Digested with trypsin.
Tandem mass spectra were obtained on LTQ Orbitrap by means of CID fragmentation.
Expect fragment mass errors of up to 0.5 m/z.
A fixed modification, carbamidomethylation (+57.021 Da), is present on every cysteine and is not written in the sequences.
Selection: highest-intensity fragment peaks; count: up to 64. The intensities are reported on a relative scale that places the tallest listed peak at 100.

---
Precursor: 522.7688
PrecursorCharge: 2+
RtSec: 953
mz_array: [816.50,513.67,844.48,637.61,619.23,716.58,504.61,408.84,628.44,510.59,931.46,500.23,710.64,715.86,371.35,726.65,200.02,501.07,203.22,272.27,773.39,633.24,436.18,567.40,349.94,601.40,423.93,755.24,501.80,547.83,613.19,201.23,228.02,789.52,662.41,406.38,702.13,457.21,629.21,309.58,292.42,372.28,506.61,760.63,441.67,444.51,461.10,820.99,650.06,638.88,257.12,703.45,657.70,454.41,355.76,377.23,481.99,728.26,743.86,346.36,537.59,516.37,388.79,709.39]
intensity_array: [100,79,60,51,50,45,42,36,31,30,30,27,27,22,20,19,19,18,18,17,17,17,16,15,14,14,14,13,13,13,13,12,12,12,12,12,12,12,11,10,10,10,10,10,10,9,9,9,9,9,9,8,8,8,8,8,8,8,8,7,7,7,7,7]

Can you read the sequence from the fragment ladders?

The precursor at m/z 522.7688, charge 2+, has a neutral mass of 1043.523 Da.

Start at 19.018 (water plus a proton) and follow the y series from the C-terminus:
y2 272.27: +253.25 = a mass that would fit P + R
y3 371.35: +99.08 = V
y4 500.23: +128.88 = E
y5 601.40: +101.17 = T
y6 716.58: +115.18 = D
y ion 844.48: +127.90 = a mass that would fit K/Q, or A + G
y ion 931.46: +86.98 = S
Intact peptide (MH+) less the final y ion: 113.07 = L/I

These steps get as far as LS(127.90 Da)DTEV(253.25 Da), leaving the gaps open. Leu and Ile weigh the same, so both are written L.

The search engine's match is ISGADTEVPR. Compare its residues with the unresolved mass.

The gap of 127.90 is GA, calculated 128.059.
The gap of 253.25 is PR, calculated 253.154.
The whole peptide comes to 1043.525 Da, against 1043.523 measured.

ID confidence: confident
Identified fragments: 272.27 [y2]; 371.35 [y3]; 500.23 [y4]; 513.67 [p-H2O^2]; 601.40 [y5]; 716.58 [y6]; 773.39 [b8]; 844.48 [y8]; 931.46 [y9]